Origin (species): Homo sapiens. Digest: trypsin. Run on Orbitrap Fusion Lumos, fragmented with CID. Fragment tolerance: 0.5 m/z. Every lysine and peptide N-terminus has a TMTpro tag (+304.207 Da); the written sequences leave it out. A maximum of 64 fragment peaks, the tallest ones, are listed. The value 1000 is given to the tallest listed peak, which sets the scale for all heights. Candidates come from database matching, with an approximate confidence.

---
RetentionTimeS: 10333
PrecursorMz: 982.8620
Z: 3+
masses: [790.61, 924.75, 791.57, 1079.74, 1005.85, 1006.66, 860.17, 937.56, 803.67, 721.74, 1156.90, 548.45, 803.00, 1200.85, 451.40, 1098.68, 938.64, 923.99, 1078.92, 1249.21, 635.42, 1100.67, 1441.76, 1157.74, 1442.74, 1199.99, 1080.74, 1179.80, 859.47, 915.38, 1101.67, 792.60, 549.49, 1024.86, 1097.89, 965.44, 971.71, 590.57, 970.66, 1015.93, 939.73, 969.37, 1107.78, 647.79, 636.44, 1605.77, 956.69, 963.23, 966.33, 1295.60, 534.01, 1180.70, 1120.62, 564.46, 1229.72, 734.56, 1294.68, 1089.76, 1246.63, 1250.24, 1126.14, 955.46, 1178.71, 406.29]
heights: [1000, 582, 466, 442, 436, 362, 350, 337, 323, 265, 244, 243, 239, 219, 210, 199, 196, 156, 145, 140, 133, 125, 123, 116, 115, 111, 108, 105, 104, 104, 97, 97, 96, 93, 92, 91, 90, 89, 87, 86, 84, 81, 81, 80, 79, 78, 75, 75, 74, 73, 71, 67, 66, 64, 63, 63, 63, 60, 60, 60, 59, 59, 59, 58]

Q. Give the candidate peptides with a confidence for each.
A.
* SILADDFLDFYLEYFPELK, probability 0.99

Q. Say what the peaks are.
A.
451.40: y1 +K
564.46: y2 +L
790.61: y4 +PE
937.56: y5 +F
1100.67: y6 +Y
1229.72: y7 +E
534.01: b7^2+
1179.80: b8 +L
1294.68: b9 +D
647.79: b9^2+
1441.76: b10 +F
721.74: b10^2+
803.00: b11^2+ +Y
859.47: b12^2+ +L
923.99: b13^2+ +E
1005.85: b14^2+ +Y
1078.92: b15^2+ +F
1120.62: y15-H2O^2+
590.57: b8^2+ or a3
791.57: y4 isotope
938.64: y5 isotope
1101.67: y6 isotope
1180.70: b8 isotope
1442.74: b10 isotope

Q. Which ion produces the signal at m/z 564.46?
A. m/z 564.46 is labelled y2, which refers to the last 2 residues (LK), charge 1+.

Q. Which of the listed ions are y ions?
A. y1, y2, y4, y5, y6 and y7.

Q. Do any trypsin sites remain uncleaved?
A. No missed cleavages.

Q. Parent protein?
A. Aminopeptidase B (RNPEP, Q9H4A4), residues 449 to 467.